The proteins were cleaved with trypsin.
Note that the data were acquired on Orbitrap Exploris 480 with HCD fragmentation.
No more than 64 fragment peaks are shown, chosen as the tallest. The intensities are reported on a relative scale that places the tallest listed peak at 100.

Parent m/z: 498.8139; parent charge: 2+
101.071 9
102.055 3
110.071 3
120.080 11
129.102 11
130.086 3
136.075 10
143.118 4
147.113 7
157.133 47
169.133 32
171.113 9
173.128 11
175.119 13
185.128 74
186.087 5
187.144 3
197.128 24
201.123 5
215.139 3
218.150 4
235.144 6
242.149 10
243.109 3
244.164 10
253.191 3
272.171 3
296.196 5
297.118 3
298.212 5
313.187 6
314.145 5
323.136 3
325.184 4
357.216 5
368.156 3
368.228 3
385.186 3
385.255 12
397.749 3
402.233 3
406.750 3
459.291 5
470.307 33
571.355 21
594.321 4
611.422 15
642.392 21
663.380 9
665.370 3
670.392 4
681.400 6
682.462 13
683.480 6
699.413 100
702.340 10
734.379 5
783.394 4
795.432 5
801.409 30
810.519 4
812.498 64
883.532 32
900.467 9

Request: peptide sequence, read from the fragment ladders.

Precursor m/z 498.8139, charge 2+, neutral mass 995.613 Da.

y series, C-terminal end first, starting from the mass of water plus a proton (19.018):
y1 175.119: +156.101 = R
y? 470.307: +295.188 = a gap of unknown composition
y? 571.355: +101.048 = T
y? 642.392: +71.037 = A
y? 699.413: +57.021 = G
y? 812.498: +113.085 = L/I
y? 883.532: +71.034 = A
Remaining mass between the last y ion and MH+: 113.09 = L/I

b fragments, read from the N-terminus, starting with one proton (1.007):
b2 185.128: +184.121 = perhaps A + L/I (order unknown)
b3 298.212: +113.084 = L/I

What the steps support is LALGAT{295.188}R; they leave the rest open. Read L as L or I.

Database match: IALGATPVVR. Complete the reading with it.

- PVV: calculated 295.190, observed 295.188
Its calculated mass is 995.613 Da, and the precursor gives 995.613.

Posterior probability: 0.99
What each peak is: 143.12 = LG-CO internal, 157.13 = a2, 169.13 = PV-CO internal, 171.11 = LG internal, 175.12 = y1, 185.13 = b2, 197.13 = PV internal, 242.15 = ALG internal, 296.20 = PVV internal, 298.21 = b3, 313.19 = y6-NH3++, 397.75 = y8-H2O++, 406.75 = y8++, 470.31 = y4, 571.36 = y5, 642.39 = y6, 681.40 = y7-H2O, 699.41 = y7, 812.50 = y8, 883.53 = y9